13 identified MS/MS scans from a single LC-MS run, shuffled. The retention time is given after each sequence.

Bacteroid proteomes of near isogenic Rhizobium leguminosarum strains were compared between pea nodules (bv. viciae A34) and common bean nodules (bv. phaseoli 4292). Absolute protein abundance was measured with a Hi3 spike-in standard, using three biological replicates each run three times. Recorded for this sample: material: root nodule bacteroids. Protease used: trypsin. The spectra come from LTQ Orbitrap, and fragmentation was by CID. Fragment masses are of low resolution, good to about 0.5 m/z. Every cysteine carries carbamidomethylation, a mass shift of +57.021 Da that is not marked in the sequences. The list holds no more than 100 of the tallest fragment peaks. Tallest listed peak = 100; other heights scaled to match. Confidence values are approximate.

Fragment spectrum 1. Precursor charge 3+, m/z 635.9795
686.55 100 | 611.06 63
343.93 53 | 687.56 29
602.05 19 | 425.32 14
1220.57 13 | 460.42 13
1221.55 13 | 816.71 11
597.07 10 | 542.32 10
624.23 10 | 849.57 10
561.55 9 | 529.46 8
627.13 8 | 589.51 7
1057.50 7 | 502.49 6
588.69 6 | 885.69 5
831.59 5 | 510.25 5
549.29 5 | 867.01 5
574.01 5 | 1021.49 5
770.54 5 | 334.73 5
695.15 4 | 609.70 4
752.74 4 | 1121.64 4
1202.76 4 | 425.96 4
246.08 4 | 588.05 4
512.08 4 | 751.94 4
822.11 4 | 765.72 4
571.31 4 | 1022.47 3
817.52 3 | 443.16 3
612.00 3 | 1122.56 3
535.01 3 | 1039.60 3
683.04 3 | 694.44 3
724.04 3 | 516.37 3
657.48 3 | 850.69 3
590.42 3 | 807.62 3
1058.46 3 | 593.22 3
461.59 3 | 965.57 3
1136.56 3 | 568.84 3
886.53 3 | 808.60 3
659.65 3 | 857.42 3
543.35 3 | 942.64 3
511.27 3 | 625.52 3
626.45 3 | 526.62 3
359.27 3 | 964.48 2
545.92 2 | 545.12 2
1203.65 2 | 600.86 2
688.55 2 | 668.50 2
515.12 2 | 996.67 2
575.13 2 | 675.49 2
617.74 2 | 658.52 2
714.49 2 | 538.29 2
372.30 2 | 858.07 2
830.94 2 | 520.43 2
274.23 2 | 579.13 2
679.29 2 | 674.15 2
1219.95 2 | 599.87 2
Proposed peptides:
#1 KDGAAVDIDGDYPETLAR | 99%
What each peak is:
* 343.93 = y6^2
* 359.27 = y3
* 372.30 = b4
* 425.32 = b5-18 or y7^2
* 460.42 = y4
* 461.59 = y4+i
* 529.46 = b11^2
* 542.32 = b6
* 543.35 = b6+i
* 589.51 = y5
* 590.42 = y5+i
* 602.05 = b12-18^2
* 611.06 = b12^2
* 657.48 = b7
* 686.55 = y6
* 687.56 = y6+i
* 770.54 = b8
* 849.57 = y7
* 850.69 = y7+i
* 885.69 = b9
* 886.53 = b9+i
* 942.64 = b10
* 1057.50 = b11
* 1058.46 = b11+i
* 1136.56 = y10
* 1220.57 = b12
* 1221.55 = b12+i
tR = 57.2 min

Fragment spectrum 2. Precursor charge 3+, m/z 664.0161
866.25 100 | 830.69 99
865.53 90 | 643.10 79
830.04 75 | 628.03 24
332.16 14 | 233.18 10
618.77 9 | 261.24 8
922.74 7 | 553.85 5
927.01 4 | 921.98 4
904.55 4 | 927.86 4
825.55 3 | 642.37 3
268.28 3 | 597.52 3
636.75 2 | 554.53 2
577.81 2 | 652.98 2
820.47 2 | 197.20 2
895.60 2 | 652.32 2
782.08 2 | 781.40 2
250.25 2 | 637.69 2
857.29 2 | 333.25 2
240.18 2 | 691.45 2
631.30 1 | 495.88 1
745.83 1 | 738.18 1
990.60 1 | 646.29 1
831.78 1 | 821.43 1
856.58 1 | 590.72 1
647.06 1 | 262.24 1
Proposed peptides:
#1 M[+15.9949]IAPSLEEIAVEMEGKVK | 99%
What each peak is:
* 233.18 = a2
* 261.24 = b2
* 332.16 = b3
* 553.85 = y15^3
* 820.47 = y7
* 821.43 = y7+i
* 830.04 = y15^2
* 865.53 = y16^2
* 921.98 = y17^2
tR = 83.4 min

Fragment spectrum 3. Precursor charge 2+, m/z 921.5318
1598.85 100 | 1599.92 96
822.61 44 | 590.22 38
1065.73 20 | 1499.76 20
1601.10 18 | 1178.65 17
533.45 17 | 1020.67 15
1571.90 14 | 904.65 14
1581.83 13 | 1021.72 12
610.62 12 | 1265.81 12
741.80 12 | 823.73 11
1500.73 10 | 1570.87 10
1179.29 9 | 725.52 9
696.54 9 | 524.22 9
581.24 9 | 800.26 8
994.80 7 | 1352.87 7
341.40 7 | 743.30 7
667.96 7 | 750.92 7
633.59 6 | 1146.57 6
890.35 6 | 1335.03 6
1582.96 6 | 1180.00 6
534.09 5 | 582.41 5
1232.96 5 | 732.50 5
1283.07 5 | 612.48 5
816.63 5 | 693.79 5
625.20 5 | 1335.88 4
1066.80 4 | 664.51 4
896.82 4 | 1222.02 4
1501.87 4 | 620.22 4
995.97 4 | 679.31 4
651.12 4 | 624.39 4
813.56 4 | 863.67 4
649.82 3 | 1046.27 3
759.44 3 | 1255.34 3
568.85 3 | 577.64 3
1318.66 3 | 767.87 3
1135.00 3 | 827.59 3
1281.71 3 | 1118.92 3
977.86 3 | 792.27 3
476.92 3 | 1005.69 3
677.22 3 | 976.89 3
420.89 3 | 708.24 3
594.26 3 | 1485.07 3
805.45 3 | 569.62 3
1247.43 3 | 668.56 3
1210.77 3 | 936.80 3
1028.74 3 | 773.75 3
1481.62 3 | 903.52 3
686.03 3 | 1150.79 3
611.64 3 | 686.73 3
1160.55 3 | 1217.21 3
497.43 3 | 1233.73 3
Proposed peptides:
#1 NLLIRPDTAALSSFVPK | 99%
What each peak is:
* 341.40 = b3
* 533.45 = b10^2
* 590.22 = b11^2
* 610.62 = b5
* 611.64 = b5+i
* 664.51 = y6
* 759.44 = y7-18
* 805.45 = b7-17
* 822.61 = b7
* 823.73 = b7+i
* 994.80 = b9
* 995.97 = b9+i
* 1020.67 = y10
* 1065.73 = b10
* 1066.80 = b10+i
* 1178.65 = b11
* 1265.81 = b12
* 1352.87 = b13
* 1499.76 = b14
* 1500.73 = b14+i
* 1581.83 = b15-17
* 1582.96 = b15-17+i
* 1598.85 = b15
* 1599.92 = b15+i
tR = 78.3 min

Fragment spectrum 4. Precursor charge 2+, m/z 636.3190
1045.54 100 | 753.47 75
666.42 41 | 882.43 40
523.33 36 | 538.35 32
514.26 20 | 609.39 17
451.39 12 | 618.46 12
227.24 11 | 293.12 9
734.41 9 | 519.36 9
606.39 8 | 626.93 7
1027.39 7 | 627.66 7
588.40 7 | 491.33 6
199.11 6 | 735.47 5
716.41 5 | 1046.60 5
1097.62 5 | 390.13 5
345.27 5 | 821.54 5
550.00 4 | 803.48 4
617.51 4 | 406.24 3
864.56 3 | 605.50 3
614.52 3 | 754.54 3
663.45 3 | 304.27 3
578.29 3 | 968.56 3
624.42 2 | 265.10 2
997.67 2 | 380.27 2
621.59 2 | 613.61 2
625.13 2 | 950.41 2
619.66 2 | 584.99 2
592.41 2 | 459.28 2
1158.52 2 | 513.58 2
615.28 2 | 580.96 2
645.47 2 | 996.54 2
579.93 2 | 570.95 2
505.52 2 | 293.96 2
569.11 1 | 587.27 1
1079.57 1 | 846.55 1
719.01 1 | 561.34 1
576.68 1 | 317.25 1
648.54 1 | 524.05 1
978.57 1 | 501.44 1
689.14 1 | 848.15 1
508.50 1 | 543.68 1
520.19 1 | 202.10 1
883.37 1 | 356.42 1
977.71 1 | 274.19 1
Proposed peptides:
#1 LLYESGASFER | 99%
What each peak is:
* 227.24 = b2
* 304.27 = y2
* 451.39 = y3
* 491.33 = a4
* 514.26 = y9-18^2
* 519.36 = b4
* 520.19 = b4+i
* 523.33 = y9^2
* 538.35 = y4
* 588.40 = b5-18
* 606.39 = b5
* 609.39 = y5
* 663.45 = b6
* 666.42 = y6
* 716.41 = b7-18
* 734.41 = b7
* 753.47 = y7
* 754.54 = y7+i
* 803.48 = b8-18
* 821.54 = b8
* 864.56 = y8-18
* 882.43 = y8
* 883.37 = y8+i
* 968.56 = b9
* 1045.54 = y9
* 1046.60 = y9+i
* 1097.62 = b10
tR = 56.6 min

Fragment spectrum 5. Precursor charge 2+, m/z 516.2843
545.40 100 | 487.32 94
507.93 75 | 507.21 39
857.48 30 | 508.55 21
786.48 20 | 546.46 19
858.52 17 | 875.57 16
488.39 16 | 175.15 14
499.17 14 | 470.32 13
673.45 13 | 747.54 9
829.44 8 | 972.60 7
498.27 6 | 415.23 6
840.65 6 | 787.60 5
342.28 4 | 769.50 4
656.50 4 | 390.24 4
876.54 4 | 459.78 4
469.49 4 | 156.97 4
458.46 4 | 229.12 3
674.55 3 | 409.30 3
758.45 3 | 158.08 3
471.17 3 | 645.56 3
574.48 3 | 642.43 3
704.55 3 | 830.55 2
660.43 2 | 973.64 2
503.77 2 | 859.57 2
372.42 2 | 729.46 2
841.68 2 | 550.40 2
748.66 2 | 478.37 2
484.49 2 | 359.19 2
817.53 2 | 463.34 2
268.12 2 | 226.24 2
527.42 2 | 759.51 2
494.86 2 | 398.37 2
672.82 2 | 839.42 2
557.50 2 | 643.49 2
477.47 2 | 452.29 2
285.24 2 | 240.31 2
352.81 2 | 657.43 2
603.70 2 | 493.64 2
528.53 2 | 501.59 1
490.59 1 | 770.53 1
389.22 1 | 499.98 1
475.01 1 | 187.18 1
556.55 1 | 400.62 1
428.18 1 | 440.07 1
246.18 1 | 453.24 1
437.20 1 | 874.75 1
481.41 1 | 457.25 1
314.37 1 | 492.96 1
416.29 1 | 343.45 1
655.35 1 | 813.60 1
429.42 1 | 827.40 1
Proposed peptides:
#1 RQSDSVLAR | 99%
What each peak is:
* 175.15 = y1
* 229.12 = y2-17
* 342.28 = y3-17
* 359.19 = y3
* 372.42 = b3
* 458.46 = y4
* 470.32 = b4-17
* 471.17 = b4-17+i
* 487.32 = b4
* 488.39 = b4+i
* 507.21 = prec-18^2
* 545.40 = y5
* 546.46 = y5+i
* 574.48 = b5
* 642.43 = y6-18
* 660.43 = y6
* 673.45 = b6
* 674.55 = b6+i
* 729.46 = y7-18
* 747.54 = y7
* 748.66 = y7+i
* 758.45 = a7
* 769.50 = b7-17
* 770.53 = b7-17+i
* 786.48 = b7
* 787.60 = b7+i
* 829.44 = a8
* 857.48 = b8
* 875.57 = y8
* 876.54 = y8+i
tR = 31.0 min

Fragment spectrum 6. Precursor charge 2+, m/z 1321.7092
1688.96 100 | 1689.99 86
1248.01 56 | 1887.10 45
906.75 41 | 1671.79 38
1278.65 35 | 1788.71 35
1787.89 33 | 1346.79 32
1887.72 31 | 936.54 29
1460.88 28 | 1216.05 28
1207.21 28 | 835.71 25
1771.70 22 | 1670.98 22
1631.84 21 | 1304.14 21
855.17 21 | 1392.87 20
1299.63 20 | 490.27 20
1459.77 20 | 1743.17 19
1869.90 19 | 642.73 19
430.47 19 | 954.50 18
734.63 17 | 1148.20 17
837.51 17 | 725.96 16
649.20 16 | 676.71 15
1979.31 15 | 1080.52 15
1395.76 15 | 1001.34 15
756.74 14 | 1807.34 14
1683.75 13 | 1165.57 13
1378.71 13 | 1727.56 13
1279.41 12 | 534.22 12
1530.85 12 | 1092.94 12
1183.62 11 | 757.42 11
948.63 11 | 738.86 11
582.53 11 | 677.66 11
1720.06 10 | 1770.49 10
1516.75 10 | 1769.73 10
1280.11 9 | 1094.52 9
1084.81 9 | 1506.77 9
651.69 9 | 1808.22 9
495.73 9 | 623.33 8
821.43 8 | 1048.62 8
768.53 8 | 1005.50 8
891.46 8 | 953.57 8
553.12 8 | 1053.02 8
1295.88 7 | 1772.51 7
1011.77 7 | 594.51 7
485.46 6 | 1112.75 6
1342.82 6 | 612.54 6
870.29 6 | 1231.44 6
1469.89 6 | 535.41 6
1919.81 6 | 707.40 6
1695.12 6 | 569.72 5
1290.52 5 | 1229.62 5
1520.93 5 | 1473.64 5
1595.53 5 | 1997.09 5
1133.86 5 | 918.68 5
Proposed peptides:
#1 VIGGSADGVVVGTAIVNQVATSLTNDGK | 99%
What each peak is:
* 485.46 = b6
* 534.22 = y5
* 535.41 = y5+i
* 582.53 = b7-18
* 734.63 = y7
* 835.71 = y8
* 837.51 = b10-18
* 906.75 = y9
* 936.54 = b11-18
* 954.50 = b11
* 1005.50 = y10
* 1011.77 = b12
* 1084.81 = a13
* 1094.52 = b13-18
* 1112.75 = b13
* 1133.86 = y11
* 1165.57 = b14-18
* 1183.62 = b14
* 1229.62 = y12-18
* 1248.01 = y12
* 1278.65 = b15-18
* 1346.79 = y13
* 1395.76 = b16
* 1459.77 = y14
* 1530.85 = y15
* 1631.84 = y16
* 1670.98 = y17-18
* 1688.96 = y17
* 1689.99 = y17+i
* 1720.06 = b19-17
* 1787.89 = y18
* 1788.71 = y18+i
* 1887.10 = y19
tR = 93.6 min

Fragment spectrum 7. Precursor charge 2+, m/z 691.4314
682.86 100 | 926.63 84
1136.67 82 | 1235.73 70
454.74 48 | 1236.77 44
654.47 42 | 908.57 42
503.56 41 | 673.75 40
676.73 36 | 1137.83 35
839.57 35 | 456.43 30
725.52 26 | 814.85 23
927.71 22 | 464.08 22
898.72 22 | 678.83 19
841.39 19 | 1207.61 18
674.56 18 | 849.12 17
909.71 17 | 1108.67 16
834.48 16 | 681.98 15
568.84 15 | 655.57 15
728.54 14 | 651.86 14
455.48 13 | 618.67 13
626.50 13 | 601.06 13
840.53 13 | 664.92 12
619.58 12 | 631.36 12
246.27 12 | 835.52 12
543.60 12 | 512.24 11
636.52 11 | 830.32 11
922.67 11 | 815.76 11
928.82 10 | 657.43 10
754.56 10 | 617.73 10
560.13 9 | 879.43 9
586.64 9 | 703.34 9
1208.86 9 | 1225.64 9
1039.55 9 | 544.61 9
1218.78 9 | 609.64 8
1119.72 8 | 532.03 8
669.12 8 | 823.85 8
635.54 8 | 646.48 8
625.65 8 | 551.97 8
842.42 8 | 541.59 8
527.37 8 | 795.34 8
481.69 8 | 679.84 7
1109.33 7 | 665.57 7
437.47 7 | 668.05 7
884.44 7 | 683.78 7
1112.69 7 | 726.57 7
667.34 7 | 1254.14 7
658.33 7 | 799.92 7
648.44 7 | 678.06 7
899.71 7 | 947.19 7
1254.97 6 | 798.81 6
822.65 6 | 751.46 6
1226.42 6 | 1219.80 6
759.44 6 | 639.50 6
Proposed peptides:
#1 RIALSIANSPLVK | 99%
What each peak is:
* 246.27 = y2
* 437.47 = b4-17
* 456.43 = y4
* 541.59 = b5
* 543.60 = y5
* 636.52 = b6-18
* 639.50 = y6-18
* 654.47 = b6
* 655.57 = b6+i
* 657.43 = y6
* 682.86 = prec-18^2
* 725.52 = b7
* 726.57 = b7+i
* 728.54 = y7
* 822.65 = b8-17
* 839.57 = b8
* 840.53 = b8+i
* 841.39 = y8
* 842.42 = y8+i
* 908.57 = b9-18
* 909.71 = b9-18+i
* 926.63 = b9
* 927.71 = b9+i
* 1112.69 = y11
* 1119.72 = b11-17
* 1136.67 = b11
* 1137.83 = b11+i
* 1218.78 = b12-17
* 1219.80 = b12-17+i
* 1225.64 = y12
* 1235.73 = b12
* 1236.77 = b12+i
tR = 64.7 min

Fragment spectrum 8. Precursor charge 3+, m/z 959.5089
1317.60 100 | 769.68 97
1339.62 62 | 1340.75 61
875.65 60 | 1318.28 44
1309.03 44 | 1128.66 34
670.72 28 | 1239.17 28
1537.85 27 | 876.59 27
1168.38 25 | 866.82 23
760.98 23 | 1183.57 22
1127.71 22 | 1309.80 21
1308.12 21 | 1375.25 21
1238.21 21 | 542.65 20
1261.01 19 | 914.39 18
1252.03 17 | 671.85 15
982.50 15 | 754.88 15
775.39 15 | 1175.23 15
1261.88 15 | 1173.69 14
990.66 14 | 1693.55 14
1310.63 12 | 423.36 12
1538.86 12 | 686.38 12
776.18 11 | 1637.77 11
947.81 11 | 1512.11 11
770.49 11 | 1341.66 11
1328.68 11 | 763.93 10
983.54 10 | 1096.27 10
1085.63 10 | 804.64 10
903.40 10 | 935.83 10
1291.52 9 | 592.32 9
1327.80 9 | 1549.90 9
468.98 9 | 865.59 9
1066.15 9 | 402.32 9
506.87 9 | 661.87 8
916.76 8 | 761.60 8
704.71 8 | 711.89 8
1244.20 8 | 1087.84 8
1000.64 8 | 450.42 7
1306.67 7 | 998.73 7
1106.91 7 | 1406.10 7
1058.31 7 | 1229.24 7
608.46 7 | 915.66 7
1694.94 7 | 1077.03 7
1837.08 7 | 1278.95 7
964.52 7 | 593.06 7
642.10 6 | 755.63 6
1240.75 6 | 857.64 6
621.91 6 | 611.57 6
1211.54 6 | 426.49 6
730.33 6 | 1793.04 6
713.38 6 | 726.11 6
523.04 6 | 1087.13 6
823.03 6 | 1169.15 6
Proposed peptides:
#1 KGTDEGRIVQVGSPLPDGGVQGWWIPK | 99%
What each peak is:
* 542.65 = b10^2
* 592.32 = b11^2
* 763.93 = y21^3
* 769.68 = b15^2
* 775.39 = y14^2
* 875.65 = b17^2
* 914.39 = y7
* 982.50 = b20^2
* 1173.69 = y22^2
* 1183.57 = b11
* 1229.24 = y23-18^2
* 1238.21 = y23^2
* 1240.75 = b12
* 1261.01 = b24^2
* 1308.12 = b25-18^2
* 1317.60 = b25^2
* 1339.62 = y12
* 1340.75 = y12+i
* 1537.85 = b15
* 1538.86 = b15+i
* 1549.90 = y14
* 1793.04 = y17
tR = 77.6 min

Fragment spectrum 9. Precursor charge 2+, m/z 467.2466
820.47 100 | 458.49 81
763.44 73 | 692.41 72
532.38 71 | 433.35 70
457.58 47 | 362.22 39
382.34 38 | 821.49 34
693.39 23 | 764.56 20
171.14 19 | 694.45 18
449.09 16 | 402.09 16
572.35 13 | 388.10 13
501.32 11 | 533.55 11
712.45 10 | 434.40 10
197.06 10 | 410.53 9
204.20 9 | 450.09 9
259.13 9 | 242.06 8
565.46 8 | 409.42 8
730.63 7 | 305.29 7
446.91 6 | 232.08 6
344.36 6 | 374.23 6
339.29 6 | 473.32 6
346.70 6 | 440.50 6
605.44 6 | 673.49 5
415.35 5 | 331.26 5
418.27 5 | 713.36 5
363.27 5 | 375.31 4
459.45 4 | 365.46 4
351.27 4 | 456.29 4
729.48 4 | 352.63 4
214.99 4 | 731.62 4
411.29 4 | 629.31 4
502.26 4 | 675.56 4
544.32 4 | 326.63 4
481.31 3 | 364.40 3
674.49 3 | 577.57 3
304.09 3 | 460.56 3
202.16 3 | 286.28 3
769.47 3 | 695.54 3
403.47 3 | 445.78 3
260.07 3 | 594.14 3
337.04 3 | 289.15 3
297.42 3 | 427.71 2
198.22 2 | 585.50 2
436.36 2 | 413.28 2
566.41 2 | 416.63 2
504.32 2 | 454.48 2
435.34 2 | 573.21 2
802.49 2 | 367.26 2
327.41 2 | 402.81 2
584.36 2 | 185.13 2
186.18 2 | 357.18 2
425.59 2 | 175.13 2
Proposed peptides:
#1 IGACVAGTGK | 99%
What each peak is:
* 171.14 = b2
* 186.18 = y2-18
* 204.20 = y2
* 242.06 = b3
* 305.29 = y3
* 362.22 = y4
* 363.27 = y4+i
* 374.23 = a4
* 382.34 = y8^2
* 433.35 = y5
* 434.40 = y5+i
* 458.49 = prec-18^2
* 501.32 = b5
* 502.26 = b5+i
* 532.38 = y6
* 533.55 = y6+i
* 572.35 = b6
* 573.21 = b6+i
* 629.31 = b7
* 692.41 = y7
* 693.39 = y7+i
* 712.45 = b8-18
* 713.36 = b8-18+i
* 763.44 = y8
* 764.56 = y8+i
* 769.47 = b9-18
* 802.49 = y9-18
* 820.47 = y9
* 821.49 = y9+i
tR = 32.8 min

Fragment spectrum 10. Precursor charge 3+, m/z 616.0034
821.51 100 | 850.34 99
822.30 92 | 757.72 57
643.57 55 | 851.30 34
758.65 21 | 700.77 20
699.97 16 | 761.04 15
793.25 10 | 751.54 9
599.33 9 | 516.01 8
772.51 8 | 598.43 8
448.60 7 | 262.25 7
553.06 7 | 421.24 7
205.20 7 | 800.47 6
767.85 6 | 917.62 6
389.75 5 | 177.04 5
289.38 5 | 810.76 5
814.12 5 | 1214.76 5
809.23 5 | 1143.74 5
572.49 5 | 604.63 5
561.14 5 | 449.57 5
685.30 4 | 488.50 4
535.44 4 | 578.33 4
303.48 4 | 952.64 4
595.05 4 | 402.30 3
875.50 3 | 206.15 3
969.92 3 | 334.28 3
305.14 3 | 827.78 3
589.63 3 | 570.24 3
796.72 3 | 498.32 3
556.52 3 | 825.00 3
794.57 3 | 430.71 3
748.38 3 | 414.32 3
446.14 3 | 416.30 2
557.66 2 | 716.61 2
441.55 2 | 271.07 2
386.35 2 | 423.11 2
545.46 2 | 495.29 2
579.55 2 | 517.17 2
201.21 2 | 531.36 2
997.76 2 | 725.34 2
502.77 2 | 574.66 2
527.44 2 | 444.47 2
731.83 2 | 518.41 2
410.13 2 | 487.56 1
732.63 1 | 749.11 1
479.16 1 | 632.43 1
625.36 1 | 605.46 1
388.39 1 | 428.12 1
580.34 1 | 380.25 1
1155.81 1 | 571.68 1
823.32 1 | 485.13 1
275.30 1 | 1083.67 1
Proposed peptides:
#1 FGGADIAALLWDAIERK | 99%
What each peak is:
* 205.20 = b2
* 262.25 = b3
* 414.32 = y3-18
* 516.01 = y8^2
* 545.46 = y4
* 572.49 = y9^2
* 598.43 = y5-18
* 643.57 = y11^2
* 699.97 = y12^2
* 757.72 = y13^2
* 772.51 = b15^2
* 793.25 = y14^2
* 821.51 = y15^2
* 850.34 = y16^2
* 917.62 = y7
* 1143.74 = y9
* 1214.76 = y10
tR = 103.6 min

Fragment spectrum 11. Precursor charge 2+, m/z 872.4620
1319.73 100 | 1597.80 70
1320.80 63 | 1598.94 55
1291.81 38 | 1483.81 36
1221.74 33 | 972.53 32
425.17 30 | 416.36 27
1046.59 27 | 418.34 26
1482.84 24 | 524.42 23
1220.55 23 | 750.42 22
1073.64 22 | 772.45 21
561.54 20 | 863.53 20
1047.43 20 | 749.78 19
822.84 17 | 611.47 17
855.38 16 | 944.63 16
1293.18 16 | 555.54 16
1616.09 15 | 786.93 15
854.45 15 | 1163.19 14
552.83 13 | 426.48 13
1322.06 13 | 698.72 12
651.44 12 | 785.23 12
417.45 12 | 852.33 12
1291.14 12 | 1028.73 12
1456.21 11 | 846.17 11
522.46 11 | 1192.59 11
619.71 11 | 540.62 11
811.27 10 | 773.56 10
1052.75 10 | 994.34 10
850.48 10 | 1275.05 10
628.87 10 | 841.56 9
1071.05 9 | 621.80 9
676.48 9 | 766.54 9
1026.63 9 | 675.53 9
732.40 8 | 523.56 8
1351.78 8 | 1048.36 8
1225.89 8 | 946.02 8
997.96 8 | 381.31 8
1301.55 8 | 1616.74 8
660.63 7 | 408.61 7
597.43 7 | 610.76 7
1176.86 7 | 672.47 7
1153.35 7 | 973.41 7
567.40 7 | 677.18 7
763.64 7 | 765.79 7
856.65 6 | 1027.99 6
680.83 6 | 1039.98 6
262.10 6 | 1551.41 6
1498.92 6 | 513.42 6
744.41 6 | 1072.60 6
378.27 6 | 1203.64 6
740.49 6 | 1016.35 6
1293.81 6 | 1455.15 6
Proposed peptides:
#1 VFTGNRPSITFVYDK | 99%
What each peak is:
* 262.10 = y2
* 425.17 = y3
* 524.42 = y4
* 675.53 = b6
* 740.49 = y13-18^2
* 744.41 = a7
* 772.45 = y6 or b7
* 863.53 = prec-18^2
* 972.53 = y8
* 973.41 = y8+i
* 1073.64 = b10
* 1203.64 = b11-17
* 1220.55 = b11
* 1319.73 = b12
* 1320.80 = b12+i
* 1482.84 = b13
* 1597.80 = b14
* 1598.94 = b14+i
tR = 62.7 min

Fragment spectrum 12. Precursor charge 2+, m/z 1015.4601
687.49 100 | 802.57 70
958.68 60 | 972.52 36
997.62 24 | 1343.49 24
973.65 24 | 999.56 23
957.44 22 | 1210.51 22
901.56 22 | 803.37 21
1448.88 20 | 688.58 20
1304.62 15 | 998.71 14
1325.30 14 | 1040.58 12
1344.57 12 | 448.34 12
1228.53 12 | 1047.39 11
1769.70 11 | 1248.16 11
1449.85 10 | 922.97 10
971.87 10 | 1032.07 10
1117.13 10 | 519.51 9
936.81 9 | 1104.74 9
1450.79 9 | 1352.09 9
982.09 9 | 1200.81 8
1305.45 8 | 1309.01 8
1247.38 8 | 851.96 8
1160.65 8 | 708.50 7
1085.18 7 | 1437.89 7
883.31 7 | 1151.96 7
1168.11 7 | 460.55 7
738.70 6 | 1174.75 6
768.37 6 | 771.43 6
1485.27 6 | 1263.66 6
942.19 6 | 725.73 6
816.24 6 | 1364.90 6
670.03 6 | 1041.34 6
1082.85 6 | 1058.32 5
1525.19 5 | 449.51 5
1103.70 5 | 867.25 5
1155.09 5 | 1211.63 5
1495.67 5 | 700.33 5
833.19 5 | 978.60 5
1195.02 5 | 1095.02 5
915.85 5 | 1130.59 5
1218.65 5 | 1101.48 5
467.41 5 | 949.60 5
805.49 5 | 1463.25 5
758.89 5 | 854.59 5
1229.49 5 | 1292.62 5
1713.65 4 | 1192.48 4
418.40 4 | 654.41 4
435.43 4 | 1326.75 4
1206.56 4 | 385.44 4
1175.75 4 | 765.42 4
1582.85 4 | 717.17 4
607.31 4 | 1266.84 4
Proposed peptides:
#1 FGETFGSGSGMAVDPAAWSR | 99%
What each peak is:
* 435.43 = b4
* 448.34 = y3
* 519.51 = y4
* 687.49 = y6
* 688.58 = y6+i
* 708.50 = b7-18
* 765.42 = b8-18
* 802.57 = y7
* 803.37 = y7+i
* 901.56 = y8
* 942.19 = y19^2
* 972.52 = y9
* 973.65 = y9+i
* 1040.58 = b11-18
* 1103.70 = y10
* 1160.65 = y11
* 1210.51 = b13-18
* 1211.63 = b13-18+i
* 1228.53 = b13
* 1229.49 = b13+i
* 1304.62 = y13
* 1305.45 = y13+i
* 1343.49 = b14
* 1344.57 = b14+i
* 1448.88 = y15
* 1449.85 = y15+i
* 1582.85 = b17
tR = 74.5 min

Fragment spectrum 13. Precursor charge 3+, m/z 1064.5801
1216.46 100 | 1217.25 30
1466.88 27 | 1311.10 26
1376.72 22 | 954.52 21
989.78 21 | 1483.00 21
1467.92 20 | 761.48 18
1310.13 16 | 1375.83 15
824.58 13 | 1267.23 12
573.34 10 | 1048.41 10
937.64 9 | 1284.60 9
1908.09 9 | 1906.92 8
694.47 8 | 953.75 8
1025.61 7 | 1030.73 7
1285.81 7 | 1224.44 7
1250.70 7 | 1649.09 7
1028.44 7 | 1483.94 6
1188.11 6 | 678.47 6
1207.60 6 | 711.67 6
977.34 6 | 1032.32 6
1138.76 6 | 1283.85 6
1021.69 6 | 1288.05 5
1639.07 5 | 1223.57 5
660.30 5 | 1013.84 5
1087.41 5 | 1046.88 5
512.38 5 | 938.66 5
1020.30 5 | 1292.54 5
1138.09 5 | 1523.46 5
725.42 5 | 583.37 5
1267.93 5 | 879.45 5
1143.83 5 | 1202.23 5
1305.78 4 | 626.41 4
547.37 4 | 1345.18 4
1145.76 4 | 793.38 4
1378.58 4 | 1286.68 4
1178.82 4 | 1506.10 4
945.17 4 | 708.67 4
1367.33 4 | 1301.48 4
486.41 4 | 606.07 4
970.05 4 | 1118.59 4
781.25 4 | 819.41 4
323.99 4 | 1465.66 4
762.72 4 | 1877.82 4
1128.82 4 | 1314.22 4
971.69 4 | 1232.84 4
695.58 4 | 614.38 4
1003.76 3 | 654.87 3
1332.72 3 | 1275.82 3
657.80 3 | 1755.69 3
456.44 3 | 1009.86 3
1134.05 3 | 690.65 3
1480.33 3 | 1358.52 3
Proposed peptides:
#1 VKDVMSTPVVSAAPTATASQLAELLQAHDIK | 99%
What each peak is:
* 512.38 = y4
* 573.34 = b5
* 583.37 = y5
* 694.47 = y6-17
* 695.58 = y6-17+i
* 761.48 = b7
* 824.58 = y7
* 937.64 = y8
* 938.66 = y8+i
* 971.69 = b20^2
* 989.78 = y19^2
* 1143.83 = b11
* 1216.46 = y24^2
* 1250.70 = y11
* 1310.13 = y26^2
* 1375.83 = y27^2
* 1466.88 = b29^2 or b15-17
* 1483.00 = y29^2
* 1523.46 = b30^2
* 1906.92 = y18
* 1908.09 = y18+i
tR = 83.8 min